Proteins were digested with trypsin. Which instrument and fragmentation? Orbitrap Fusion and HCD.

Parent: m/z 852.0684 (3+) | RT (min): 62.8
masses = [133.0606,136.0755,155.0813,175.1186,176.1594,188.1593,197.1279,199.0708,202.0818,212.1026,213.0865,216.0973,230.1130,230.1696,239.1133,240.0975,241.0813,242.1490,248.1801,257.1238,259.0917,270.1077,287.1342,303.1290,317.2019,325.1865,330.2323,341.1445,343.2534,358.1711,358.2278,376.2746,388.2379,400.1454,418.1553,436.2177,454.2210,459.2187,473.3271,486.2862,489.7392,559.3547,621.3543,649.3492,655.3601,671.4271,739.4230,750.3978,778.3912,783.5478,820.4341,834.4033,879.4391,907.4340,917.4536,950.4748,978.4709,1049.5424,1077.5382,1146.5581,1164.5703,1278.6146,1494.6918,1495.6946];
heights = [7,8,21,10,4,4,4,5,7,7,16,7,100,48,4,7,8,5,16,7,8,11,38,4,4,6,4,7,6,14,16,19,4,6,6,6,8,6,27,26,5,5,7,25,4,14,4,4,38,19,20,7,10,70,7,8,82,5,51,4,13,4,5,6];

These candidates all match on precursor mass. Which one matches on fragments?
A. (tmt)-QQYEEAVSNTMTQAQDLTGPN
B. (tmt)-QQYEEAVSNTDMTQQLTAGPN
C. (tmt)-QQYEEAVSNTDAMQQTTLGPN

B. Matched b and y ions by option: 12 for A, 15 for B and 13 for C.

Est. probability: 99%
Peaks accounted for:
133.06	y1
136.08	Y immonium
155.08	GP internal
202.08	SN internal
212.10	y2-H2O
213.09	y2-NH3
216.10	NT internal
230.11	y2
230.17	intact tag
241.08	EE-H2O internal
242.15	QL internal
257.12	QQ internal
259.09	EE internal
270.11	y3-NH3
287.13	y3
303.13	SNT internal
330.23	a1
341.14	y4-NH3
358.17	y4
358.23	b1
418.16	SNTD internal
459.22	y5
486.29	b2
621.35	a3
649.35	b3
750.40	a4
778.39	b4
879.44	a5
907.43	b5
950.47	a6
978.47	b6
1049.54	a7
1077.54	b7
1146.56	b8-H2O
1164.57	b8
1278.61	b9
1494.69	b11
1495.69	b11 M+1